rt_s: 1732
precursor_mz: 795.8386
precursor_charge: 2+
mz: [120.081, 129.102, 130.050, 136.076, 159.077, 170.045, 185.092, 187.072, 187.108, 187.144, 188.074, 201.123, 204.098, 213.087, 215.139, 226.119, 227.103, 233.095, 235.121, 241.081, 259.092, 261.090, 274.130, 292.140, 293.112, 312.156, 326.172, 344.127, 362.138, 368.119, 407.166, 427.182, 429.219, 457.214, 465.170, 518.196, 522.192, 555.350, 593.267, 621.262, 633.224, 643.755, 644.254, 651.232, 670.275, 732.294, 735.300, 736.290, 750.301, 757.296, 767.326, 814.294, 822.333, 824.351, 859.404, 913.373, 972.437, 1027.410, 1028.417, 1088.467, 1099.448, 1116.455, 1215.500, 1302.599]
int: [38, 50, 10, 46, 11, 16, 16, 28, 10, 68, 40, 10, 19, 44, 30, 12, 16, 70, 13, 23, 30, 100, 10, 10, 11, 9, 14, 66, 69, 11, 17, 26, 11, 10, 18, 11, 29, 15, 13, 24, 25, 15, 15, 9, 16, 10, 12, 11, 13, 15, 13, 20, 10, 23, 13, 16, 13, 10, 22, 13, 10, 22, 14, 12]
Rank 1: METLYEGPHDDVNA
Match confidence: 99%
Alternatives: none in contention
Mods: none | Chemical formula: C67H99N17O26S | Monoisotopic mass: 1589.6668 Da | Mass error: -2.6 ppm | Matched intensity: 39% | Bonds covered: 7 of 13 | Protein match: Elongation factor 2 (AA0117_g10212, A0A177DKK1) | Position in protein: 353-366 | Neutral mass: 1589.663 Da
Peak labels: 261.090: b2; 233.095: a2; 362.138: b3; 344.127: b3-H2O; 136.076: Y immonium; 187.072: y2-NH3; 824.351: b7; 1116.455: y10; 204.098: y2; 465.170: int. PHDD; 407.166: int. GPHD; 670.275: y6; 750.301: y7-NH3; 767.326: b6; 368.119: int. HDD; 457.214: b4-H2O; 292.140: int. GPH

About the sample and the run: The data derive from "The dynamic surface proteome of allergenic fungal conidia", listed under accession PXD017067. The study profiles surface-exposed and secreted proteins of allergenic fungal conidia by trypsin shaving, comparing the Aspergillus fumigatus surface proteome across growth temperatures and germination stages, and extends the comparison to Alternaria alternata, Penicillium rubens and Cladosporium herbarum. Experimental condition: organism: Alternaria alternata; material: resting conidia. The peptides come from proteins digested with trypsin. Spectra were acquired on Q Exactive.